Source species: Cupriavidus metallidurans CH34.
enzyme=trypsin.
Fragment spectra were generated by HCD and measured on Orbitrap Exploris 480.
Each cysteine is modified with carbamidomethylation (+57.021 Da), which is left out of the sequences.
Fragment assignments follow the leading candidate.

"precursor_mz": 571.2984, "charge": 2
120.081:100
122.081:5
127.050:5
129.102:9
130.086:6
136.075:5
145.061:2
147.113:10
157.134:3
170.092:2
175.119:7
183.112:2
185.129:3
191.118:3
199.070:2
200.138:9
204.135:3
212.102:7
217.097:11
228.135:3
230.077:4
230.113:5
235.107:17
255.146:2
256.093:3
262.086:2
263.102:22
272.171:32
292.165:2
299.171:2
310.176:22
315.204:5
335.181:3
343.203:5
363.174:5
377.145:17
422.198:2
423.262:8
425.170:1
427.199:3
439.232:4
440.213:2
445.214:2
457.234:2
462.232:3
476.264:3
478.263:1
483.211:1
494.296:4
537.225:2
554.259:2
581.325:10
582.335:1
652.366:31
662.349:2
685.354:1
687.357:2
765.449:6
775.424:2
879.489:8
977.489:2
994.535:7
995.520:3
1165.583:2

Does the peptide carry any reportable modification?
No modification to report.

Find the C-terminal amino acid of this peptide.
K = lysine.

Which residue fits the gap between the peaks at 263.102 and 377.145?
That is a gap of 114.043, so it matches asparagine (N) (residue mass 114.043).

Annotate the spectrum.
147.113 y1 +K, 310.176 y2 +Y, 423.262 y3 +I, 494.296 y4 +A, 581.325 y5 +S, 652.366 y6 +A, 765.449 y7 +I, 879.489 y8 +N, 263.102 b2 +FD, 377.145 b3 +N, 129.102 y1-H2O, 130.086 y1-NH3, 292.165 y2-H2O, 235.107 a2, 157.134 int(IA-CO), 185.129 int(IA), 200.138 int(NI-CO), 212.102 int(ASA-H2O), 228.135 int(NI), 230.077 int(DN), 230.113 int(ASA), 299.171 int(NIA), 120.081 F immonium, 136.075 Y immonium

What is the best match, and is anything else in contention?
- FDNIASAIYK, probability 0.99

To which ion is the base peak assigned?
It is F immonium at m/z 120.081: the immonium ion of phenylalanine.

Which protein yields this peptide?
Valine--tRNA ligase (valS, Q1LK19), residues 700 to 709.